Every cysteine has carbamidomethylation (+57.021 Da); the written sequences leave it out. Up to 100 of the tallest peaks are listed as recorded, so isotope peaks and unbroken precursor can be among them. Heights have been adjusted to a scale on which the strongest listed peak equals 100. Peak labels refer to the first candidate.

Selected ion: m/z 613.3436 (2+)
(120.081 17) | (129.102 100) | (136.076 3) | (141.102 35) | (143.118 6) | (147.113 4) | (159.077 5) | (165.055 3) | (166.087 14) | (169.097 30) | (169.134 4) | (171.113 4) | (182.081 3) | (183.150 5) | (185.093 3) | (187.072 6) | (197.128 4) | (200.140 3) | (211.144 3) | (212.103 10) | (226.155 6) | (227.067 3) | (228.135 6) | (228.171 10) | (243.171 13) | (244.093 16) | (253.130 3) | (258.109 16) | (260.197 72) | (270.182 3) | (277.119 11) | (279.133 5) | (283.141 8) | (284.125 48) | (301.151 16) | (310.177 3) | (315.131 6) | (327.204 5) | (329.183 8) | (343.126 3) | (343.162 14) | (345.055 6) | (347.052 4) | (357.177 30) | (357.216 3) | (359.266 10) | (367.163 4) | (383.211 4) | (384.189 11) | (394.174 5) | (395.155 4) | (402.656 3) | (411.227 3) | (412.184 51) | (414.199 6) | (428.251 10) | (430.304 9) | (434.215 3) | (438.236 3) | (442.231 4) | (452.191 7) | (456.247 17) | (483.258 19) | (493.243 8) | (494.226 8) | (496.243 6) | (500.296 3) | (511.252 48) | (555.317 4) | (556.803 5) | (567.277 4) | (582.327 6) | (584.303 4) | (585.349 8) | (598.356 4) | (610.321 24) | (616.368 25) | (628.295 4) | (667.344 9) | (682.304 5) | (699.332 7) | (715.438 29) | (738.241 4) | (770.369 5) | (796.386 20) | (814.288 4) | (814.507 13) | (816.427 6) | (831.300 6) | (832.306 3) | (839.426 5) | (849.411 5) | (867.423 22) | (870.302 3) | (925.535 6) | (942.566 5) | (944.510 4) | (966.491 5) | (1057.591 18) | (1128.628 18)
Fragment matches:
260.20 y2
359.27 y3
430.30 y4
616.37 y6
715.44 y7
814.51 y8
942.57 y9
1057.59 y10
1128.63 y11
169.10 b2
284.13 b3
412.18 b4
511.25 b5
610.32 b6
667.34 b7
796.39 b8
867.42 b9
966.49 b10
243.17 y2-NH3
598.36 y6-H2O
925.54 y9-NH3
394.17 b4-H2O
395.16 b4-NH3
493.24 b5-H2O
494.23 b5-NH3
849.41 b9-H2O
141.10 a2
384.19 a4
483.26 a5
582.33 a6
839.43 a9
143.12 internal-AV-CO
159.08 internal-AD-CO
171.11 internal-AV
187.07 internal-AD
200.14 internal-QV-CO
228.14 internal-QV
228.17 internal-VK
244.09 internal-DQ
258.11 internal-GEA
315.13 internal-ADQ
327.20 internal-QVV
343.16 internal-DQV
357.18 internal-VGEA
414.20 internal-ADQV
428.25 internal-EAVK
442.23 internal-DQVV
Sequences that fit:
1) PADQVVGEAVKL - 99%
Modified residues: none | Chemical formula: C54H92N14O18 | Mass error: +1.0 ppm | Bonds covered: 10 of 11

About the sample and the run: The biological material was derived from Caenorhabditis elegans. Sample details: strain: syp-4::ha(ie29); gfp::cosa-1(meIs8); genotype: HA-tagged SYP-4, GFP-tagged COSA-1; material: meiotic nuclei from germline; time: young adult (48 hours after L1); medium: peptone-enriched nematode growth medium with E. coli OP50; treatment: bait: anti-HA antibody (SYP-4::HA); extract: anti-HA immunoprecipitation, in-gel digestion. The peptides result from digestion with chymotrypsin.